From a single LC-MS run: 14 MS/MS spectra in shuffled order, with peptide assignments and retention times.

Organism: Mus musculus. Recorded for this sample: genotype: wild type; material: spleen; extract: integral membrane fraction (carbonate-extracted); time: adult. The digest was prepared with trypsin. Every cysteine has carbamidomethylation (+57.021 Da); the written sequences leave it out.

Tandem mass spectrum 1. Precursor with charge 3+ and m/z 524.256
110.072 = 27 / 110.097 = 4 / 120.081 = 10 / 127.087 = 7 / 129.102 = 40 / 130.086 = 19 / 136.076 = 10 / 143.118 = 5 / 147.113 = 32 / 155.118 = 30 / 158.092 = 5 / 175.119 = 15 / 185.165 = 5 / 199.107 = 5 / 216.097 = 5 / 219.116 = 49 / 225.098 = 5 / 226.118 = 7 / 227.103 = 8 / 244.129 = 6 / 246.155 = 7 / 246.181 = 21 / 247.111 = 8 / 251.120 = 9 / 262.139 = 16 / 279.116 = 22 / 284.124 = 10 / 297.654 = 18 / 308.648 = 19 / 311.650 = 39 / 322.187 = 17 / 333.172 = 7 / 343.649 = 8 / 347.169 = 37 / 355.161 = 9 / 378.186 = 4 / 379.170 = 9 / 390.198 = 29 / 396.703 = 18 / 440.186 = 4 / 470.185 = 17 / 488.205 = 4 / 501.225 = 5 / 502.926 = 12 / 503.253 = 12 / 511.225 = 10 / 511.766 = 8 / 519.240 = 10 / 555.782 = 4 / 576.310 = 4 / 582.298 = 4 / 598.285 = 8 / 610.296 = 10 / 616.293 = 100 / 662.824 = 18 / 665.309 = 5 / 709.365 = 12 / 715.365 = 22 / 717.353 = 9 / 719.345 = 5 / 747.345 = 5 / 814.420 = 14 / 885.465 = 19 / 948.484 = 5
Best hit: M[+15.9949]VSQSHAVVPEGADK
Conf.: almost certain
Peak labels:
147.113	y1
262.139	y2
333.172	y3
390.198	y4
519.240	y5
616.293	y6
308.648	y6²⁺
715.365	y7
814.420	y8
885.465	y9
511.766	y10²⁺
662.824	y13²⁺
247.111	b2
343.649	b6²⁺
379.170	b7²⁺
129.102	y1-H2O
130.086	y1-NH3
244.129	y2-H2O
501.225	y5-H2O
251.120	y5-H2O²⁺
598.285	y6-H2O
503.253	y10-NH3²⁺
219.116	a2
199.107	internal PE-CO
216.097	internal SQ
225.098	internal SH
227.103	internal PE
284.124	internal PEG
355.161	internal PEGA
440.186	internal SQSH
470.185	internal PEGAD
110.072	imm. H
Retention time: 36.4 min

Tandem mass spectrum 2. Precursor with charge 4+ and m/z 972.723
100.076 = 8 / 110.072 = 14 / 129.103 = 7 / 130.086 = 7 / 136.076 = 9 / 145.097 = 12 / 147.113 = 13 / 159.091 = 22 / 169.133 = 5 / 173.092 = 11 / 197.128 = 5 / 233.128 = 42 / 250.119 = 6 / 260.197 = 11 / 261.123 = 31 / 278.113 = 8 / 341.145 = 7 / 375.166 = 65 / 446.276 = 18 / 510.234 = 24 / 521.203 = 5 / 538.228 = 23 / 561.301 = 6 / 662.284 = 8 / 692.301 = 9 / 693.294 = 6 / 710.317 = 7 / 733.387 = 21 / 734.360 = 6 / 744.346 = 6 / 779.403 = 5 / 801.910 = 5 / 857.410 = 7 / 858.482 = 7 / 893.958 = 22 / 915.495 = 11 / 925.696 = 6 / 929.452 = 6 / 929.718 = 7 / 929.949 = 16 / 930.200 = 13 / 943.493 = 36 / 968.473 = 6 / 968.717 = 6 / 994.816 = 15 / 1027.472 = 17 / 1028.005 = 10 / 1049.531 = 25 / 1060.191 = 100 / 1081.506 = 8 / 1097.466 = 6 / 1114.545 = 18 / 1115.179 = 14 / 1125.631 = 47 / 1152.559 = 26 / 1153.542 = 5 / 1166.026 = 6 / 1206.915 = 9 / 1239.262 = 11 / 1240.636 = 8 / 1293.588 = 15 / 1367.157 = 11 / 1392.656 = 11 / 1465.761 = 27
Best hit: ATPYNYPVPVRDDGNMPDVPSHPQDPLGPSLDWLK
Conf.: almost certain
Peak labels:
147.113	y1
260.197	y2
446.276	y3
561.301	y4
858.482	y7
915.495	y8
1125.631	y10
1465.761	y13
733.387	y13²⁺
801.910	y14²⁺
893.958	y16²⁺
943.493	y17²⁺
1049.531	y19²⁺
929.452	y25³⁺
994.816	y27³⁺
1060.191	y29³⁺
1114.545	y30³⁺
1152.559	y31³⁺
1206.915	y32³⁺
1239.262	y33³⁺
173.092	b2
710.317	b6
129.103	y1-H2O
130.086	y1-NH3
692.301	b6-H2O
693.294	b6-NH3
145.097	a2
968.473	parent-NH3⁴⁺
169.133	internal PV-CO
197.128	internal PV
233.128	internal PY-CO
250.119	internal YN-CO
261.123	internal PY
278.113	internal YN
341.145	internal PQD
375.166	internal PYN
538.228	internal PYNY
662.284	internal PSHPQD
110.072	imm. H
136.076	imm. Y
159.091	imm. W
968.717	parent-NH3⁴⁺ iso1
Retention time: 128.6 min

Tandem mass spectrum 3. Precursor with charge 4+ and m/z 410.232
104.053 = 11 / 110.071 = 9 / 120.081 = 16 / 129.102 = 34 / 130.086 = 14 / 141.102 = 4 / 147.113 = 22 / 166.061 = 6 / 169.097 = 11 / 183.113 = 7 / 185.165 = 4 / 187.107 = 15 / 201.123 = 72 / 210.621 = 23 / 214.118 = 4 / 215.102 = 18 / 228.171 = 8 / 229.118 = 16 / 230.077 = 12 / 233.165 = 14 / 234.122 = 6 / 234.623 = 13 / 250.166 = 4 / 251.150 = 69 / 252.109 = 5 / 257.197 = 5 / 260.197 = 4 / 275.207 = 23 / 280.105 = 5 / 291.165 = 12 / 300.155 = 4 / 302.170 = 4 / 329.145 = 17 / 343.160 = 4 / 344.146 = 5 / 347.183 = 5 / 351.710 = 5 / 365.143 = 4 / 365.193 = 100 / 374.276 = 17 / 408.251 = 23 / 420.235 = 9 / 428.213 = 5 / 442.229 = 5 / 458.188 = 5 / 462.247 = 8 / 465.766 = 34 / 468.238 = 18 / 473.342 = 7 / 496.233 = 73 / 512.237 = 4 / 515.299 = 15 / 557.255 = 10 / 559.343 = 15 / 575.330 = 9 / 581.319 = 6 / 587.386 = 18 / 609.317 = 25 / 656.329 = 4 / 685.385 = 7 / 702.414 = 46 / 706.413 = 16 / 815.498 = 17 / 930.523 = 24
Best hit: LHNMIVDLDNVVKK
Conf.: almost certain
Peak labels:
147.113	y1
275.207	y2
374.276	y3
473.342	y4
587.386	y5
702.414	y6
351.710	y6²⁺
815.498	y7
408.251	y7²⁺
930.523	y8
465.766	y8²⁺
515.299	y9²⁺
251.150	b2
365.193	b3
496.233	b4
609.317	b5
129.102	y1-H2O
130.086	y1-NH3
257.197	y2-H2O
685.385	y6-NH3
347.183	b3-H2O
468.238	a4
581.319	a5
187.107	internal VD-CO
201.123	internal DL-CO
214.118	internal NV
215.102	internal VD
228.171	internal VK
229.118	internal DL
230.077	internal DN
252.109	internal HN
329.145	internal DNV
343.160	internal LDN
344.146	internal DLD
428.213	internal DNVV
442.229	internal LDNV
458.188	internal DLDN
104.053	imm. M
110.071	imm. H
Retention time: 94.2 min

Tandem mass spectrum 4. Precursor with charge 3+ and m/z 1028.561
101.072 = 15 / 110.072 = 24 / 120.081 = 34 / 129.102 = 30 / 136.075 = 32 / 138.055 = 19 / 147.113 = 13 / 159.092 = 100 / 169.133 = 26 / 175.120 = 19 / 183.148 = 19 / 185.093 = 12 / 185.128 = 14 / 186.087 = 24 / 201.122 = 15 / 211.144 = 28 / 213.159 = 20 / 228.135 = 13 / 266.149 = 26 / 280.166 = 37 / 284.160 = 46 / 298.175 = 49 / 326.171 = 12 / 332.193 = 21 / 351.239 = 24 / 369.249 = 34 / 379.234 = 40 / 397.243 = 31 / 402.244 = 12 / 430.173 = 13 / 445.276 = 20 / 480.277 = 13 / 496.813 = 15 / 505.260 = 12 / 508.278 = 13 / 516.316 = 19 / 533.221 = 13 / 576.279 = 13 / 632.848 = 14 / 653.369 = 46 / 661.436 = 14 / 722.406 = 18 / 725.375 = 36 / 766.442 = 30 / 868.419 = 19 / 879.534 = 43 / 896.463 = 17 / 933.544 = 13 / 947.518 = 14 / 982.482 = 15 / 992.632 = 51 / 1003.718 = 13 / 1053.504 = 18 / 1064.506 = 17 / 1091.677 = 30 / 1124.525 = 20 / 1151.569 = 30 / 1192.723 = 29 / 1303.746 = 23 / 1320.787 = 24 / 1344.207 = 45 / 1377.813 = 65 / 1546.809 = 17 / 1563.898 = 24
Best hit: LPSVPVEWNEINAAWGQTVLLLHALANK
Conf.: almost certain
Peak labels:
147.113	y1
332.193	y3
445.276	y4
516.316	y5
653.369	y6
879.534	y8
992.632	y9
496.813	y9²⁺
1091.677	y10
1192.723	y11
1320.787	y12
1377.813	y13
1563.898	y14
1344.207	y24²⁺
211.144	b2
298.175	b3
397.243	b4
722.406	b7
1151.569	b10
129.102	y1-H2O
280.166	b3-H2O
379.234	b4-H2O
183.148	a2
369.249	a4
185.093	internal PS
185.128	internal AL
186.087	internal NA
201.122	internal TV
213.159	internal VL
228.135	internal IN
266.149	internal PSV-H2O
284.160	internal PSV
326.171	internal PVE
430.173	internal EWN
480.277	internal PSVPV
101.072	imm. Q
110.072	imm. H
159.092	imm. W
Retention time: 148.0 min

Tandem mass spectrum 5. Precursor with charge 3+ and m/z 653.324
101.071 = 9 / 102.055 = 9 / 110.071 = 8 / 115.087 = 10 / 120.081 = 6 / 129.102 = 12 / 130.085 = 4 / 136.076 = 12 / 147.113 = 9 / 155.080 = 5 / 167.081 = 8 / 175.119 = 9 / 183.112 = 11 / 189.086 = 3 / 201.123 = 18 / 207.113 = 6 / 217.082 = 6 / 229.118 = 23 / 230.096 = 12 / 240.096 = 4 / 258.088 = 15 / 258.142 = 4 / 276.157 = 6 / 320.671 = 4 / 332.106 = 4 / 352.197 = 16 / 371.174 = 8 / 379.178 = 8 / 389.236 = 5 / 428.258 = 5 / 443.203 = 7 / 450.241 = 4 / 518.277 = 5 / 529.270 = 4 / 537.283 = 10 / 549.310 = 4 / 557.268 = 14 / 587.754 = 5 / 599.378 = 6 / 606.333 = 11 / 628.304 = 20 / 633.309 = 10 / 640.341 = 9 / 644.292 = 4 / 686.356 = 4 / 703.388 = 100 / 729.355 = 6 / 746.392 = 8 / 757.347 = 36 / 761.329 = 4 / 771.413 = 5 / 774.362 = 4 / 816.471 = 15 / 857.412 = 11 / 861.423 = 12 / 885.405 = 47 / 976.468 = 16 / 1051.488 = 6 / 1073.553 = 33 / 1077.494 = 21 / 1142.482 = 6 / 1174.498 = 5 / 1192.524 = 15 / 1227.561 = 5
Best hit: RPSSEAEQPCLPGVQFR
Conf.: almost certain
Peak labels:
175.119	y1
450.241	y3
549.310	y4
606.333	y5
703.388	y6
352.197	y6²⁺
816.471	y7
1073.553	y9
537.283	y9²⁺
557.268	b5
628.304	b6
757.347	b7
379.178	b7²⁺
885.405	b8
443.203	b8²⁺
1142.482	b10
686.356	y6-NH3
529.270	a5
729.355	a7
857.412	a8
155.080	internal PG
189.086	internal SE-CO
217.082	internal SE
230.096	internal PC-CO
258.088	internal PC
371.174	internal PCL
101.071	imm. Q
102.055	imm. E
120.081	imm. F
Likely co-fragmented peptide: LDTDDLDEIEK (2+), giving y1 147.113, b2 229.118, y2 276.157, y3 389.236, y4 518.277, y5 633.309, y6 746.392, y7 861.423, y9 1077.494, y10 1192.524
Retention time: 81.3 min

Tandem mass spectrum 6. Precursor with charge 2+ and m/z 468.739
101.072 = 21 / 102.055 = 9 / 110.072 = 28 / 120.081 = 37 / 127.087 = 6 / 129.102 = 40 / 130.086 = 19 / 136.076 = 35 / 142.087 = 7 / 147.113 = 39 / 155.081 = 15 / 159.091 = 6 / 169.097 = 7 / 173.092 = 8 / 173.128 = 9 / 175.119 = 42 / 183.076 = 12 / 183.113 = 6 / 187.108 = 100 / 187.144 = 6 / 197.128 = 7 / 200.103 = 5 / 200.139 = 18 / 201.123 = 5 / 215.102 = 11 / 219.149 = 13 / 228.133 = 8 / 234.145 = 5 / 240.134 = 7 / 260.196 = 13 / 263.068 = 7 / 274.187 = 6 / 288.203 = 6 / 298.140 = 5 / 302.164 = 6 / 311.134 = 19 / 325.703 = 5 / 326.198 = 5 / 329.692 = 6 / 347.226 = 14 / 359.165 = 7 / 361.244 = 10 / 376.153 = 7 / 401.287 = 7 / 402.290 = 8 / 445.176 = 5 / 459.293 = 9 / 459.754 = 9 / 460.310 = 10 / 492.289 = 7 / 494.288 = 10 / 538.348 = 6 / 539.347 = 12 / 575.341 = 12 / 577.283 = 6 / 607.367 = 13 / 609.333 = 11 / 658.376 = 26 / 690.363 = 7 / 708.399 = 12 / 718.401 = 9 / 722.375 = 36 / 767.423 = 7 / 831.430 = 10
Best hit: DVM[+15.9949]DLSLK
Conf.: almost certain
Peak labels:
147.113	y1
260.196	y2
347.226	y3
460.310	y4
575.341	y5
722.375	y6
215.102	b2
129.102	y1-H2O
130.086	y1-NH3
658.376	y6-CH4SO
298.140	b3-CH4SO
187.108	a2
376.153	internal M[+15.9949]DL
Retention time: 66.3 min

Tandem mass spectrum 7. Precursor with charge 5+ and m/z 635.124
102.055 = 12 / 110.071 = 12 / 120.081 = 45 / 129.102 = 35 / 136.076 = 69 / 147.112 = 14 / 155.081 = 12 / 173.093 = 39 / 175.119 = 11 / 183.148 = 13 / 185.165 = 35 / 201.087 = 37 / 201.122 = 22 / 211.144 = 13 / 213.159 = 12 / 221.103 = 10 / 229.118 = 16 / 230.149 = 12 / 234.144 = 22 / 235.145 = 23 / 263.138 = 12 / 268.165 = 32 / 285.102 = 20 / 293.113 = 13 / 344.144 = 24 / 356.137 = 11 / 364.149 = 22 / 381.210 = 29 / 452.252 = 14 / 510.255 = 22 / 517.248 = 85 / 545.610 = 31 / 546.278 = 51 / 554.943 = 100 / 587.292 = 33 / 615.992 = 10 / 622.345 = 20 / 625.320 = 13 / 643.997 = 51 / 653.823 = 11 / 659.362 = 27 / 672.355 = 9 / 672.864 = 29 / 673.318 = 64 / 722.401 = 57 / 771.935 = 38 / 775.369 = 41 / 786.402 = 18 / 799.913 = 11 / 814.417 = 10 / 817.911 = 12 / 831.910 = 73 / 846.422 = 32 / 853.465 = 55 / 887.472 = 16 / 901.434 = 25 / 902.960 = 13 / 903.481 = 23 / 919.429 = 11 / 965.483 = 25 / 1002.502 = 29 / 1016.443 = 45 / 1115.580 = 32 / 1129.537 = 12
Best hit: M[+15.9949]HAAYIRPGGVHQDLPLGLLDDIYEFSK
Conf.: almost certain
Peak labels:
147.112	y1
234.144	y2
381.210	y3
510.255	y4
673.318	y5
786.402	y6
901.434	y7
1016.443	y8
1129.537	y9
285.102	b2
356.137	b3
653.823	b12²⁺
775.369	b14²⁺
517.248	b14³⁺
831.910	b15²⁺
554.943	b15³⁺
587.292	b16³⁺
965.483	b18²⁺
643.997	b18³⁺
129.102	y1-H2O
221.103	b2-CH4SO
155.081	internal PG
183.148	internal LP-CO
201.122	internal DL-CO
211.144	internal LP
229.118	internal DL
268.165	internal PLG
293.113	internal YE
344.144	internal LDD
364.149	internal EFS
102.055	imm. E
110.071	imm. H
120.081	imm. F
136.076	imm. Y
Retention time: 134.8 min

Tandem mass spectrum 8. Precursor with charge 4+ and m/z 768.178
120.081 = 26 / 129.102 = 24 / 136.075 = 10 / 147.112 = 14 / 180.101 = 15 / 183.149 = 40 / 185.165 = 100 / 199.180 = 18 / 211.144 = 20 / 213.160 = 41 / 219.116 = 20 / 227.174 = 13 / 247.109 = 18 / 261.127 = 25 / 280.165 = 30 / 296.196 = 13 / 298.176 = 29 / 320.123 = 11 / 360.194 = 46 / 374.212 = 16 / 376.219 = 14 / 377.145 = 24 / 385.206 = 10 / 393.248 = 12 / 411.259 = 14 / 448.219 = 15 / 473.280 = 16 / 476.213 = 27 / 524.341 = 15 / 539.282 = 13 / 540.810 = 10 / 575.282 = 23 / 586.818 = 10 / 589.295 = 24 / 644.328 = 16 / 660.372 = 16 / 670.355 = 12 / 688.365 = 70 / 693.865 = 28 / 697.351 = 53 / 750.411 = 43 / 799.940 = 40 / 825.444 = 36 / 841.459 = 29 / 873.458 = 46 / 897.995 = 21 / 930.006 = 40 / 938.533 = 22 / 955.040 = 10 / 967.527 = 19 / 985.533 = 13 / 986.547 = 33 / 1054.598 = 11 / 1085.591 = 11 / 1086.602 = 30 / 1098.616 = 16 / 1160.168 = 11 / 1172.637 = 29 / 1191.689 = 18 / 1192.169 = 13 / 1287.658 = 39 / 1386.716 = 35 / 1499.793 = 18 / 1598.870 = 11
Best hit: VIGDFGVPISILIM[+15.9949]VLVDSFIKGTYTQK
Conf.: almost certain
Peak labels:
147.112	y1
376.219	y3
539.282	y4
697.351	y6
825.444	y7
938.533	y8
1085.591	y9
1172.637	y10
586.818	y10²⁺
1287.658	y11
644.328	y11²⁺
1386.716	y12
693.865	y12²⁺
1499.793	y13
750.411	y13²⁺
1598.870	y14
799.940	y14²⁺
873.458	y15²⁺
930.006	y16²⁺
986.547	y17²⁺
1086.602	y19²⁺
213.160	b2
385.206	b4
589.295	b6
688.365	b7
985.533	b10
1098.616	b11
129.102	y1-H2O
180.101	y3-NH3²⁺
841.459	y15-CH4SO²⁺
1054.598	y19-CH4SO²⁺
670.355	b7-H2O
967.527	b10-H2O
185.165	a2
660.372	a7
183.149	internal PI-CO
199.180	internal IL-CO
211.144	internal PI
219.116	internal M[+15.9949]V-CO
227.174	internal IL
247.109	internal M[+15.9949]V
261.127	internal IM[+15.9949]
280.165	internal PIS-H2O
298.176	internal PIS
320.123	internal GDF
360.194	internal IM[+15.9949]V
374.212	internal LIM[+15.9949]
377.145	internal GDFG
411.259	internal PISI
473.280	internal LIM[+15.9949]V
524.341	internal PISIL
120.081	imm. F
136.075	imm. Y
Retention time: 154.0 min

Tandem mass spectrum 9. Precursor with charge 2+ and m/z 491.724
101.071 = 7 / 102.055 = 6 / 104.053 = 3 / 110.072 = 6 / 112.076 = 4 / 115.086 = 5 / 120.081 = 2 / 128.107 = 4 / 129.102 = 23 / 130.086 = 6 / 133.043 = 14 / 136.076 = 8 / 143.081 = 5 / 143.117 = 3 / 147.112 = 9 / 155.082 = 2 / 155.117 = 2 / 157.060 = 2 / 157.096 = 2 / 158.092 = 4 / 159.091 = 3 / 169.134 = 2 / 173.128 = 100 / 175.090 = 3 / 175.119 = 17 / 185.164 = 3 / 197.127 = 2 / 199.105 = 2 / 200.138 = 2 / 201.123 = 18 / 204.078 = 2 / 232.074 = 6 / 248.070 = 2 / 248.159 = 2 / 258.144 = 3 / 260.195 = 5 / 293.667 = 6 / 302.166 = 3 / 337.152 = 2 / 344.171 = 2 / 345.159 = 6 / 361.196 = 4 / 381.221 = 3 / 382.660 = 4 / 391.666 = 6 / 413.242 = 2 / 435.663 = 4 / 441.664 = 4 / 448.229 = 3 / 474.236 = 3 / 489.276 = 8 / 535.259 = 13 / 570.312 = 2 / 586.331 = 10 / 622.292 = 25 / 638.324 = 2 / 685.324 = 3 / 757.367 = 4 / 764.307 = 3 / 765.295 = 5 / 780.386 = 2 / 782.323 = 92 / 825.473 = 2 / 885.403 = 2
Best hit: TVCSSSWR
Conf.: almost certain
Peak labels:
175.119	y1
361.196	y2
448.229	y3
535.259	y4
622.292	y5
782.323	y6
391.666	y6²⁺
201.123	b2
158.092	y1-NH3
344.171	y2-NH3
764.307	y6-H2O
765.295	y6-NH3
382.660	y6-H2O²⁺
173.128	a2
248.070	internal CS
133.043	imm. C(cam)
159.091	imm. W
Likely co-fragmented peptide: DSRPASAAEPGGSLR (3+), giving y5 489.276, y6 586.331, b7 685.324, b9 885.403
Retention time: 40.8 min

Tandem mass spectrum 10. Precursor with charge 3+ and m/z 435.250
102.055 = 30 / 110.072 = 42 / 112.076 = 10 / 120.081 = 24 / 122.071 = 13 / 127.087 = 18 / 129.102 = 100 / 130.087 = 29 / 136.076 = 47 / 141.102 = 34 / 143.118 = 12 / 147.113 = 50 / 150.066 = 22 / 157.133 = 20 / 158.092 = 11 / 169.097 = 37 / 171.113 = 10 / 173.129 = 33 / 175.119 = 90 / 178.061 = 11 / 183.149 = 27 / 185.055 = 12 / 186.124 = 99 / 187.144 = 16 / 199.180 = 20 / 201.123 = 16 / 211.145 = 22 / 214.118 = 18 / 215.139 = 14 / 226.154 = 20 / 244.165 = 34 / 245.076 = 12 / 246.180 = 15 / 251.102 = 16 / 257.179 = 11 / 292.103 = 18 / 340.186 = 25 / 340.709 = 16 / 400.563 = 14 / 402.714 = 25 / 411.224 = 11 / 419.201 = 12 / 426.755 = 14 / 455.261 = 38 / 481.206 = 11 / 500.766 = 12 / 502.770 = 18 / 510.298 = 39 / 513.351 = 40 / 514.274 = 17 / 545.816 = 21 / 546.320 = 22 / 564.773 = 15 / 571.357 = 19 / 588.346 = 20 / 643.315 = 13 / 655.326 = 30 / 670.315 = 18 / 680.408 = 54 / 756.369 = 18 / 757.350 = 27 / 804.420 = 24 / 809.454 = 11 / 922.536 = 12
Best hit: NVAPLEPKPNPK
Conf.: almost certain
Peak labels:
147.113	y1
244.165	y2
455.261	y4
680.408	y6
340.709	y6²⁺
809.454	y7
922.536	y8
510.298	y9²⁺
545.816	y10²⁺
214.118	b2
129.102	y1-H2O
130.087	y1-NH3
226.154	y2-H2O
186.124	a2
340.186	internal PLE
411.224	internal APLE
102.055	imm. E
546.320	y10²⁺ iso1
Retention time: 41.5 min

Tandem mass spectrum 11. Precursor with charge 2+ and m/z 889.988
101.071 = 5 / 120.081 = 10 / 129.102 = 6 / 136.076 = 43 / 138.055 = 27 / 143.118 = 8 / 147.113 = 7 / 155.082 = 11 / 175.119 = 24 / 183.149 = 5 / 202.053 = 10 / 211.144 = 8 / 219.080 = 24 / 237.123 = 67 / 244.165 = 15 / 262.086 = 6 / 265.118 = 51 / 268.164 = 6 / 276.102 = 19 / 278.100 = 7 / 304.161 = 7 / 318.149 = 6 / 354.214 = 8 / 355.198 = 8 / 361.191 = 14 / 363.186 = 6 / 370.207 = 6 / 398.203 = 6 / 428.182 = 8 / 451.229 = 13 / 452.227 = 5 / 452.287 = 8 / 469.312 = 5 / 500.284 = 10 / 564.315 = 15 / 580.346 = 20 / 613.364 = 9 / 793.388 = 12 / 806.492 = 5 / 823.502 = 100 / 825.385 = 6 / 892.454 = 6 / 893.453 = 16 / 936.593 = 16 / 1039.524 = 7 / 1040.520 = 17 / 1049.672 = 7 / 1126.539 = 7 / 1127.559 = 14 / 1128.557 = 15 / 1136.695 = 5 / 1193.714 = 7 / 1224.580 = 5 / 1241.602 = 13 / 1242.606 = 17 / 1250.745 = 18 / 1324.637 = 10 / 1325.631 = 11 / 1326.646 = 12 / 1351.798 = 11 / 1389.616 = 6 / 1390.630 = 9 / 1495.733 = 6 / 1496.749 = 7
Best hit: TYYTGGSLIPLLQQPK
Conf.: almost certain
Peak labels:
147.113	y1
244.165	y2
500.284	y4
613.364	y5
823.502	y7
936.593	y8
1049.672	y9
1136.695	y10
1193.714	y11
1250.745	y12
1351.798	y13
265.118	b2
428.182	b3
129.102	y1-H2O
354.214	y3-H2O
355.198	y3-NH3
825.385	b8-H2O
237.123	a2
183.149	internal IP-CO
211.144	internal IP
370.207	internal LQQ
452.287	internal PLLQ
580.346	internal PLLQQ
101.071	imm. Q
136.076	imm. Y
Retention time: 121.9 min

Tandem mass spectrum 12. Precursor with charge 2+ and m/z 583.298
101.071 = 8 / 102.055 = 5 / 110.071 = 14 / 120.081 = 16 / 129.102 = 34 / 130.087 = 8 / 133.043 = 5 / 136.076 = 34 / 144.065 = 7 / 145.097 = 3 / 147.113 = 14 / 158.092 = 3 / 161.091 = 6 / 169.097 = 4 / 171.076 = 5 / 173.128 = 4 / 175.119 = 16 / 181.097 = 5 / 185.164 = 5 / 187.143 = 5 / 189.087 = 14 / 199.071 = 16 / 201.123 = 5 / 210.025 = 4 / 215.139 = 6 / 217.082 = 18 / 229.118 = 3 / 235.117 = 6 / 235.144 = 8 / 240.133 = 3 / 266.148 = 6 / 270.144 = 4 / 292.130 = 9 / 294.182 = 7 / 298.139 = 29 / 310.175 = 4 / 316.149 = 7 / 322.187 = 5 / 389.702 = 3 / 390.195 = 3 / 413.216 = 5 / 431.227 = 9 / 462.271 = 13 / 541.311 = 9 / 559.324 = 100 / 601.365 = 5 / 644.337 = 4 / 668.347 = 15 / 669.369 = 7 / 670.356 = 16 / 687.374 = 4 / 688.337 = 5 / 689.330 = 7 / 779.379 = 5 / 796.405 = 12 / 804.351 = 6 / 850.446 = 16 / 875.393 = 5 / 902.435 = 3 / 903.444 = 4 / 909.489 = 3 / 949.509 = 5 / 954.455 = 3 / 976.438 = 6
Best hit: DTVYQPPAFK
Conf.: almost certain
Peak labels:
147.113	y1
294.182	y2
462.271	y4
559.324	y5
687.374	y6
850.446	y7
949.509	y8
217.082	b2
316.149	b3
129.102	y1-H2O
130.087	y1-NH3
670.356	y6-NH3
199.071	b2-H2O
298.139	b3-H2O
189.087	a2
169.097	internal PA
173.128	internal TV-CO
201.123	internal TV
266.148	internal PPA
292.130	internal YQ
413.216	internal PPAF
101.071	imm. Q
120.081	imm. F
136.076	imm. Y
Retention time: 76.0 min

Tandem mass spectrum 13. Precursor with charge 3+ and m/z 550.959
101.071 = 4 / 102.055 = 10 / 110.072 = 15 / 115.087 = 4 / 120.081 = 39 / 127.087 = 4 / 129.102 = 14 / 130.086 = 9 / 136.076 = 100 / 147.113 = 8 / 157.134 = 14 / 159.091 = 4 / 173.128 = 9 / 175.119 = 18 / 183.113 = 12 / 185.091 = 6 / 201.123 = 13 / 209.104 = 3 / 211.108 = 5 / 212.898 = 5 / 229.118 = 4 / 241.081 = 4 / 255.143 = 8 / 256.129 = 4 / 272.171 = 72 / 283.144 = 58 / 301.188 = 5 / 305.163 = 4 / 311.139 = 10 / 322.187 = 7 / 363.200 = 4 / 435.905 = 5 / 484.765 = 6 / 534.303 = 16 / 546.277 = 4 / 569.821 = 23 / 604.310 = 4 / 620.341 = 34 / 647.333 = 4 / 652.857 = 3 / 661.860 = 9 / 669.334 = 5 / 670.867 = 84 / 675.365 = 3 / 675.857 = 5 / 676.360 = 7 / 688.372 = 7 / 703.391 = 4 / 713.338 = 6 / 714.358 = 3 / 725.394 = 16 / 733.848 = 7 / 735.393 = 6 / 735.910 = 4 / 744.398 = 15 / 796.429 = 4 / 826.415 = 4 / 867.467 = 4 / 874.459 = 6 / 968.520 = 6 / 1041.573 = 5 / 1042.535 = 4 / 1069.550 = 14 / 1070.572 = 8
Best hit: YFTTAVSRPGLGEPR
Conf.: almost certain
Peak labels:
175.119	y1
272.171	y2
725.394	y7
363.200	y7²⁺
968.520	y9
484.765	y9²⁺
534.303	y10²⁺
569.821	y11²⁺
620.341	y12²⁺
670.867	y13²⁺
744.398	y14²⁺
311.139	b2
255.143	y2-NH3
661.860	y13-H2O²⁺
735.393	y14-H2O²⁺
283.144	a2
102.055	imm. E
120.081	imm. F
136.076	imm. Y
Retention time: 71.8 min

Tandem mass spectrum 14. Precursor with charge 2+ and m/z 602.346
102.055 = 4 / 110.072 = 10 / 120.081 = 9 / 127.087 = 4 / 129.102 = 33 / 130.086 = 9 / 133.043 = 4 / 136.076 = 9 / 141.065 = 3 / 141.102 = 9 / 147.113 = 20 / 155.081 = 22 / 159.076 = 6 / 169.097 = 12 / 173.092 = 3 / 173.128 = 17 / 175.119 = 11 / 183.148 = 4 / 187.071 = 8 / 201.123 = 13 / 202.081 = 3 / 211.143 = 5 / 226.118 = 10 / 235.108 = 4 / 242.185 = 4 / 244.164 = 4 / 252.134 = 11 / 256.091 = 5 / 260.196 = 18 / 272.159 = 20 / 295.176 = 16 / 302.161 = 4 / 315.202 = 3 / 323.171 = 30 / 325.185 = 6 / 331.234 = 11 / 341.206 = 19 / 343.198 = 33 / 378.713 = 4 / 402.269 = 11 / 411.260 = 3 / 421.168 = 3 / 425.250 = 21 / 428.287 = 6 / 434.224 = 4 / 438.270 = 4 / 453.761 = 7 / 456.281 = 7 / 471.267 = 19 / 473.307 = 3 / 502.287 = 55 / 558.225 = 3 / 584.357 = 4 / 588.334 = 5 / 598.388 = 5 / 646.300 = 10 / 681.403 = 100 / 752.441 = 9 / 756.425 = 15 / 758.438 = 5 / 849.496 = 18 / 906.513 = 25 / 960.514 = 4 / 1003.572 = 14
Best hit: SLPGPAPLPQAR
Conf.: almost certain
Peak labels:
175.119	y1
471.267	y4
681.403	y6
341.206	y6²⁺
752.441	y7
849.496	y8
425.250	y8²⁺
906.513	y9
453.761	y9²⁺
1003.572	y10
502.287	y10²⁺
201.123	b2
173.128	a2
127.087	internal PG-CO
141.102	internal PA-CO
155.081	internal PG
169.097	internal PA
183.148	internal LP-CO
211.143	internal LP
226.118	internal PQ
252.134	internal PGP
323.171	internal PGPA
Retention time: 70.3 min